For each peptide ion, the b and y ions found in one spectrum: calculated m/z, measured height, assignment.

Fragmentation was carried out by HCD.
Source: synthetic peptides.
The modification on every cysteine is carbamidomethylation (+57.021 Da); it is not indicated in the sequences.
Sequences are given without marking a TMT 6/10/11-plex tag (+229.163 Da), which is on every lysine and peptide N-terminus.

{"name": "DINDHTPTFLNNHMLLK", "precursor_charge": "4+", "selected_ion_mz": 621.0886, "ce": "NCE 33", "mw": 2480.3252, "mz_values": [345.197, 376.276, 412.709, 435.775, 458.281, 463.232, 489.360, 519.632, 549.818, 562.283, 572.324, 583.623, 602.444, 606.360, 627.303, 635.817, 679.894, 687.351, 692.359, 730.418, 733.484, 749.380, 778.945, 806.402, 824.410, 829.469, 870.543, 925.458, 984.586, 1098.629], "intensity_values": [7, 73, 80, 10, 7, 100, 73, 10, 7, 3, 7, 13, 83, 17, 10, 7, 20, 80, 10, 13, 47, 13, 100, 20, 20, 10, 10, 10, 3, 3], "ion": ["b1", "y1", "b5²⁺", "y5²⁺", "b2", "b6²⁺", "y2", "y11³⁺", "y7²⁺", "b8²⁺", "b3", "b13³⁺", "y3", "y8²⁺", "b14³⁺", "b9²⁺", "y9²⁺", "b4", "b10²⁺", "y10²⁺", "y4", "b11²⁺", "y11²⁺", "b12²⁺", "b5", "y12²⁺", "y5", "b6", "y6", "y7"]}

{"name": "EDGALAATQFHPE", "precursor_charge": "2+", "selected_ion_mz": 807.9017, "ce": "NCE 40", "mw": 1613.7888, "mz_values": [148.060, 245.113, 359.213, 382.172, 474.240, 529.241, 531.261, 602.298, 715.382, 786.419, 857.457, 958.504, 1086.563, 1233.631], "intensity_values": [3, 79, 15, 13, 42, 2, 13, 72, 100, 89, 55, 25, 25, 5], "ion": ["y1", "y2", "b1", "y3", "b2", "y4", "b3", "b4", "b5", "b6", "b7", "b8", "b9", "b10"]}

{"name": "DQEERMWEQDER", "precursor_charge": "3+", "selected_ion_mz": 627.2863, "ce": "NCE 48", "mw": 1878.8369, "mz_values": [175.119, 304.162, 345.197, 419.188, 444.225, 473.256, 509.745, 547.247, 602.298, 602.785, 667.306, 676.290, 731.341, 788.849, 862.369, 993.409], "intensity_values": [58, 100, 29, 3, 10, 18, 2, 5, 17, 2, 3, 7, 10, 1, 5, 3], "ion": ["y1", "y2", "b1", "y3", "b5²⁺", "b2", "b6²⁺", "y4", "b3", "b7²⁺", "b8²⁺", "y5", "b4", "b10²⁺", "y6", "y7"]}

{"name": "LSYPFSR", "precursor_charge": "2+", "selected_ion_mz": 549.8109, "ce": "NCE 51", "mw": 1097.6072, "mz_values": [175.119, 262.151, 343.254, 409.219, 430.286, 506.272, 593.350, 669.336, 756.367], "intensity_values": [55, 11, 46, 4, 100, 15, 38, 2, 3], "ion": ["y1", "y2", "b1", "y3", "b2", "y4", "b3", "y5", "y6"]}